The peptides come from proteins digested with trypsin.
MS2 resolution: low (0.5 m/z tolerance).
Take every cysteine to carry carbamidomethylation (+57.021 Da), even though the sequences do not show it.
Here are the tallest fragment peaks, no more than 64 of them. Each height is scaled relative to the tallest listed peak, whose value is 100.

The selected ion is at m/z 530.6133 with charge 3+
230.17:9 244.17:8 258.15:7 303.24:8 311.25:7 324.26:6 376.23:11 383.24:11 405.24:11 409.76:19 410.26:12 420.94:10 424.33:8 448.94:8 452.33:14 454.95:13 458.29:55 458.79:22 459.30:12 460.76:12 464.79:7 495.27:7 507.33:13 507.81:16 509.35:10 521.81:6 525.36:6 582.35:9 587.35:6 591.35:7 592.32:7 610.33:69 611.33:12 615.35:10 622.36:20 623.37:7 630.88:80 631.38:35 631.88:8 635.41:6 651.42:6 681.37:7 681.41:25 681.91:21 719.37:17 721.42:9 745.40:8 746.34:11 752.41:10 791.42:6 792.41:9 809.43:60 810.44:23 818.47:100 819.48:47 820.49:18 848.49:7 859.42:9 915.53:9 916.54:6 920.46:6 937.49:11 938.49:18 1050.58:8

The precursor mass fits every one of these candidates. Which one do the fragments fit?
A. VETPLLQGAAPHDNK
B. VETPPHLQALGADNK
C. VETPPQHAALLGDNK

Select A (VETPLLQGAAPHDNK). Series b and y, matched ions: 12 for A, 6 for B and 6 for C.

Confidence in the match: almost certain, 99%
Fragment matches: 244.17 = y(2)-NH3, 376.23 = y(3), 405.24 = y(8)++, 495.27 = y(4)-H2O, 582.35 = y(11)++, 610.33 = y(5), 611.33 = y(5) isotope, 630.88 = y(12)++, 635.41 = b(6)-H2O, 681.41 = y(6) or y(13)++, 746.34 = y(14)++, 752.41 = y(7), 791.42 = y(8)-H2O, 809.43 = y(8), 810.44 = y(8) isotope, 920.46 = y(9)-NH3, 937.49 = y(9), 1050.58 = y(10)